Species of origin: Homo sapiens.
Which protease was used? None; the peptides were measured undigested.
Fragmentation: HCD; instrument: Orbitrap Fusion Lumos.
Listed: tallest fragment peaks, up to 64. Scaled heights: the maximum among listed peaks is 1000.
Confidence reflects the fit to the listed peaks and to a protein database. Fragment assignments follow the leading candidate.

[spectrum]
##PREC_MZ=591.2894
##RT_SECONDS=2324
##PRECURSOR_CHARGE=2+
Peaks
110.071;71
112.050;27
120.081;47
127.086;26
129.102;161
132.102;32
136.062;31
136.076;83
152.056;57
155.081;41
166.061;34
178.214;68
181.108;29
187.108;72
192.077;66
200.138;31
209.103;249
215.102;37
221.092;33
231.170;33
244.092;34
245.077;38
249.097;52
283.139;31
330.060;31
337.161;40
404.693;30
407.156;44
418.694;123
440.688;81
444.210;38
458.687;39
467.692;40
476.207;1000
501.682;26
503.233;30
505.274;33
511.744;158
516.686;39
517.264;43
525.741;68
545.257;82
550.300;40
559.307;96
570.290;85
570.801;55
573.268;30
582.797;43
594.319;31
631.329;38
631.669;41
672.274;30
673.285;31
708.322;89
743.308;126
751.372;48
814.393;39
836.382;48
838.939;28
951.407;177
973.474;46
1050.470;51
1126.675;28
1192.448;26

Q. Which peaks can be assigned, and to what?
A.
132.10 y1+
231.17 y2+
973.47 y8+
209.10 b2+
545.26 b5+
708.32 b6+
836.38 b7+
418.69 b7++
951.41 b8+
476.21 b8++
1050.47 b9+
525.74 b9++
467.69 b8-NH3++
181.11 a2+
517.26 a5+
187.11 int DV-CO
215.10 int DV
244.09 int QD
337.16 int HAQ
407.16 int YQD
110.07 imm. H
136.08 imm. Y

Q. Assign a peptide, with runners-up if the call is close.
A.
1. AHAQHYQDVL [0.99]